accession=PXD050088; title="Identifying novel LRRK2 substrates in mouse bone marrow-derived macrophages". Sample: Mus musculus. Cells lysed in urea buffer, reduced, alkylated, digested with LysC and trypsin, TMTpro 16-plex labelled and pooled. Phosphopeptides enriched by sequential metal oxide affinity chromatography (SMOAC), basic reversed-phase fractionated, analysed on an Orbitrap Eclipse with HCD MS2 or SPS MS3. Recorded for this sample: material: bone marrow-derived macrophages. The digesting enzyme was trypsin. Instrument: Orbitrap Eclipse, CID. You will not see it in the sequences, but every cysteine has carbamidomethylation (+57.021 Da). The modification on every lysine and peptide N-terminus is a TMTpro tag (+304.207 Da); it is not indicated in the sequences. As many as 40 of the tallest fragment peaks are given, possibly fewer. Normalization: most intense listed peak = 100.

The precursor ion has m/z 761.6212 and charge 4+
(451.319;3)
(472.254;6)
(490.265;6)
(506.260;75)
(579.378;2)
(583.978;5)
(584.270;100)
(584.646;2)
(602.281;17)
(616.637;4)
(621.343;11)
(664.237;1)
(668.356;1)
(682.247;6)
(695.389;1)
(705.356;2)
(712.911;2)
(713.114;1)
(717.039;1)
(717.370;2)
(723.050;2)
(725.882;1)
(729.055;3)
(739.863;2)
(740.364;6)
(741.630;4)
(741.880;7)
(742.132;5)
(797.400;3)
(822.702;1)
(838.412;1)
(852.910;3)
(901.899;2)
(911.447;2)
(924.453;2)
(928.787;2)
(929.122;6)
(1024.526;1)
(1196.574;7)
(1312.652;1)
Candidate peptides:
* EYAENIGDGRS[Phospho]PEFRETEQK | confident
Modifications: phosphorylation on S11 | Formula: C115[13C]14H202N31[15N]4O47P | Calculated monoisotopic mass: 3042.4581 Da | Mass error: -0.8 ppm | Cleavages seen: 9 of 19 | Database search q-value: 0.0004 | Protein: Beta-catenin-like protein 1 (Ctnnbl1, Q9CWL8) | Position in protein: 535-554 | Protein's organism: Mus musculus | Precursor neutral mass: 3042.456 Da
Identified fragments: y7++ = 621.343; b8+ = 1196.574; y12+++ = 616.637; b4+ = 797.400; b13-H3PO4++ = 852.910; y1+ = 451.319; b5+ = 911.447; b11-H3PO4++ = 739.863; b13++ = 901.899; y2+ = 579.378; y12++ = 924.453; b10++ = 705.356; b6+ = 1024.526; y9-NH3++ = 725.882; b3+ = 668.356